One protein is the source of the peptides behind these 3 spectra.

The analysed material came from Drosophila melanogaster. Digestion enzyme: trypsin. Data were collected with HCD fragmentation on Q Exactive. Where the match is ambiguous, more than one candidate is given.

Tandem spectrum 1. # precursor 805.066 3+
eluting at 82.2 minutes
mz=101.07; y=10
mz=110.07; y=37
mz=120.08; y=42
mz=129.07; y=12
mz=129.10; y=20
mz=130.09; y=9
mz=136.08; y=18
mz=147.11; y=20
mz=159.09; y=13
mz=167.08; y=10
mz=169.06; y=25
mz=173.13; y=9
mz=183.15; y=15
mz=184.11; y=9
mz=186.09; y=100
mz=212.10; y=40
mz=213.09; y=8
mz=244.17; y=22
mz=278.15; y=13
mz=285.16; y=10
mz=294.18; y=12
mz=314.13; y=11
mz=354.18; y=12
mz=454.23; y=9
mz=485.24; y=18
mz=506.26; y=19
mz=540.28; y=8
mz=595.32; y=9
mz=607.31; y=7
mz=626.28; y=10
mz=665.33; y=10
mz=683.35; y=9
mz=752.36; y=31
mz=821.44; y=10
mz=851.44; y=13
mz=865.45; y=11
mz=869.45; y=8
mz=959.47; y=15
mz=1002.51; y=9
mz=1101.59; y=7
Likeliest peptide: GQVPNPIQDFSEVHLPDYVMK
Confidence: 99%
Also possible: -
Annotated peaks: 101.07 (immonium Q), 110.07 (immonium H), 120.08 (immonium F), 129.10 (y1-H2O), 130.09 (y1-NH3), 136.08 (immonium Y), 147.11 (y1), 169.06 (b2-NH3), 184.11 (int PN-CO), 186.09 (b2), 212.10 (int PN), 213.09 (int PD), 278.15 (y2), 285.16 (b3), 454.23 (int PIQD), 540.28 (y4), 752.36 (y6), 865.45 (y7), 959.47 (y16++), 1002.51 (y8)

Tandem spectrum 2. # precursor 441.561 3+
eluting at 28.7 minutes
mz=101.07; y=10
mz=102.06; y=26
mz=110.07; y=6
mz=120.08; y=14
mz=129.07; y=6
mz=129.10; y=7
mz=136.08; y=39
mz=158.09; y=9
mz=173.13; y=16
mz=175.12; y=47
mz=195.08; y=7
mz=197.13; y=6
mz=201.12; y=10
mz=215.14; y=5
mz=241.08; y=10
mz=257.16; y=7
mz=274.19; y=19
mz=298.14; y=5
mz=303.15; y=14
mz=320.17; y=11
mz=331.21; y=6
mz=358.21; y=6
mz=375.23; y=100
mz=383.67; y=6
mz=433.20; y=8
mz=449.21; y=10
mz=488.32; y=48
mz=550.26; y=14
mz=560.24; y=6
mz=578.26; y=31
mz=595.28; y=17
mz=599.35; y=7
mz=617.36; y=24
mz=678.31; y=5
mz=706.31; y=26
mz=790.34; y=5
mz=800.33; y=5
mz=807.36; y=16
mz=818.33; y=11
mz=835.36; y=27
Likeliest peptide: YREEQEITVR
Confidence: 99%
Also possible: -
Annotated peaks: 101.07 (immonium Q), 102.06 (immonium E), 136.08 (immonium Y), 158.09 (y1-NH3), 173.13 (int TV-CO), 175.12 (y1), 197.13 (int IT-H2O), 201.12 (int TV), 215.14 (int IT), 257.16 (y2-NH3), 274.19 (y2), 303.15 (b2-NH3), 320.17 (b2), 358.21 (y3-NH3), 375.23 (y3), 449.21 (b3), 488.32 (y4), 550.26 (a4), 560.24 (b4-H2O), 578.26 (b4), 599.35 (y5-H2O), 617.36 (y5), 706.31 (b5), 807.36 (a6), 818.33 (b6-NH3), 835.36 (b6)

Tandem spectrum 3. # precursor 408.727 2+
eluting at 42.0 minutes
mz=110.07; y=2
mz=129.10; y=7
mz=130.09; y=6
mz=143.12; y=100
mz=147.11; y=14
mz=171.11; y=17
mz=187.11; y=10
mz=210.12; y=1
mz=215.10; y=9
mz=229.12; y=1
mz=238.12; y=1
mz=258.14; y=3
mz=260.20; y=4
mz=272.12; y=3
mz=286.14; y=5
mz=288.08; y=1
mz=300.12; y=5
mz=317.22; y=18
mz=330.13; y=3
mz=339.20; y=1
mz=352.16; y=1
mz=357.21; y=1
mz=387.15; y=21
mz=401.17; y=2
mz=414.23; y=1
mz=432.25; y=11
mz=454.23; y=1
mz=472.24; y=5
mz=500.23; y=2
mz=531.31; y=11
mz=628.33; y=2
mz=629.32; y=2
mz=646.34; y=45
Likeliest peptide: GLDVDGIK
Confidence: 99%
Also possible: -
Annotated peaks: 129.10 (y1-H2O), 130.09 (y1-NH3), 143.12 (a2), 147.11 (y1), 171.11 (b2), 187.11 (int DV-CO), 215.10 (int DV), 229.12 (int LD), 258.14 (a3), 260.20 (y2), 272.12 (int VDG), 286.14 (b3), 317.22 (y3), 330.13 (int DVD), 387.15 (int DVDG), 414.23 (y4-H2O), 432.25 (y4), 472.24 (a5), 500.23 (b5), 531.31 (y5), 628.33 (y6-H2O), 646.34 (y6)

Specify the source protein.
ATP-dependent RNA helicase p62 (Rm62, P19109).

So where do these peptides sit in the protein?
YREEQEITVR (264-273), GQVPNPIQDFSEVHLPDYVMK (274-294), GLDVDGIK (593-600).

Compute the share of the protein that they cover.
The sequence coverage is 39 of 719 residues, equal to 5%.